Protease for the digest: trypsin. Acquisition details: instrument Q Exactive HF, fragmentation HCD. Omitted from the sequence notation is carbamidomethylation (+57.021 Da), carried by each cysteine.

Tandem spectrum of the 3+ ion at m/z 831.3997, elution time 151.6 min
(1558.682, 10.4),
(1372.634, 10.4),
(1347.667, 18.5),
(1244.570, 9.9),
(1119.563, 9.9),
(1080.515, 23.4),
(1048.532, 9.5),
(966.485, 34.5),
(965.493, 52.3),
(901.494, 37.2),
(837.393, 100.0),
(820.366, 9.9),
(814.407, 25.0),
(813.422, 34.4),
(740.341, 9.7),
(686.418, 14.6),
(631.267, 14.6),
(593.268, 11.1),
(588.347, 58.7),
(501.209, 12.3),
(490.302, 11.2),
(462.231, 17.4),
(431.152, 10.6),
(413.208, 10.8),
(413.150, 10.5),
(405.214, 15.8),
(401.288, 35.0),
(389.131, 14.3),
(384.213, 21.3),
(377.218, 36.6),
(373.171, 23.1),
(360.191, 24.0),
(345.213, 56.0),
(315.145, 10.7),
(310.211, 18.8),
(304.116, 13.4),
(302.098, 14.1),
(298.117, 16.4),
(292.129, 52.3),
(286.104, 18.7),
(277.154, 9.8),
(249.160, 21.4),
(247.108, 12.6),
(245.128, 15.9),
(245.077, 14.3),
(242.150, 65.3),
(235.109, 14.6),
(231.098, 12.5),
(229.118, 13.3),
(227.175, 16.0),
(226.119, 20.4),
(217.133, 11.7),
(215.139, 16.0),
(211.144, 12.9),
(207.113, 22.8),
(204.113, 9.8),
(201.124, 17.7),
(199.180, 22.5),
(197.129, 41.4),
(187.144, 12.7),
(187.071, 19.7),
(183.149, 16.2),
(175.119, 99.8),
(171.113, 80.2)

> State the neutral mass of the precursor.
Taking the proton mass 1.00728 off the m/z and then multiplying by 3 gives 2491.177 Da.

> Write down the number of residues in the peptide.
22 residues long.

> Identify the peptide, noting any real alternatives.
LGAYLLTSDADEYDKPFMTGER [99%]

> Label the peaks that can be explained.
b2 at 171.11; y1 at 175.12; b3 at 242.15; int(TSD-H2O) at 286.10; int(GAY) at 292.13; int(DAD) at 302.10; int(TSD) at 304.12; a4 at 377.22; int(SDAD) at 389.13; b4 at 405.21; y4 at 462.23; y5 at 593.27; y6 at 740.34; y7-NH3 at 820.37; y7 at 837.39; y8 at 965.49; y9 at 1080.52; y13 at 1558.68

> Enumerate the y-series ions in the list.
y1, y4, y5, y6, y7, y8, y9 and y13.

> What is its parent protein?
isocitrate lyase (CHLRE_06g282800v5, A8J244), residues 219 to 240 (other genes whose proteins hold it: 1).

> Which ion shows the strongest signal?
mz=837.393; ion=y7; description=the last 7 residues (PFMTGER), charge 1+